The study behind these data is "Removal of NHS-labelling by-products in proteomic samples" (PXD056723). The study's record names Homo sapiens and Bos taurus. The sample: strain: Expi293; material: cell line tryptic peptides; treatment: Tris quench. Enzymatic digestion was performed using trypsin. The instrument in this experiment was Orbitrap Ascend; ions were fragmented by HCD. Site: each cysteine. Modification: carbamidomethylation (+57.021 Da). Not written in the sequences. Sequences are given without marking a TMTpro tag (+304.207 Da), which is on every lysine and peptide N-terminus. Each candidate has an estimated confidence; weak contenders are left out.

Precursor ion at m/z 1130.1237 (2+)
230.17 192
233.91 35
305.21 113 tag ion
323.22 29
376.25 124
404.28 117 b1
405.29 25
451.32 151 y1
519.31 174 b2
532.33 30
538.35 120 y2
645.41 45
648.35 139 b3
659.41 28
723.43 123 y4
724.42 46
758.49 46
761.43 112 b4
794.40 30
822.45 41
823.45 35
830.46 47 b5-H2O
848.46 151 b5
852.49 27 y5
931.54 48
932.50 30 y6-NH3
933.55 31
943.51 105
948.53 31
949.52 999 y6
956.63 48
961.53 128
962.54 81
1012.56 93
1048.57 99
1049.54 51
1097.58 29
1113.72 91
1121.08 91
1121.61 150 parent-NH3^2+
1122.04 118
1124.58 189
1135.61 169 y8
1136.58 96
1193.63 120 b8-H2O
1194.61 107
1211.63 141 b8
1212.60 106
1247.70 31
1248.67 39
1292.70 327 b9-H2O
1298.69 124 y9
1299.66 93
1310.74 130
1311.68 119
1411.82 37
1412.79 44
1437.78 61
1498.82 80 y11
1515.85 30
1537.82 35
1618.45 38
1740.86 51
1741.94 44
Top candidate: VDELSLYSVPEGQSK (highly likely, 90%)
Mods: only the fixed ones; Elemental formula: C88[13C]14H165N19[15N]4O33; Error: +1.6 ppm; Cleavages seen: 13 of 14; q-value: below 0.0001; Protein match: MICOS complex subunit MIC26 (APOO, Q9BUR5); Protein's organism: Homo sapiens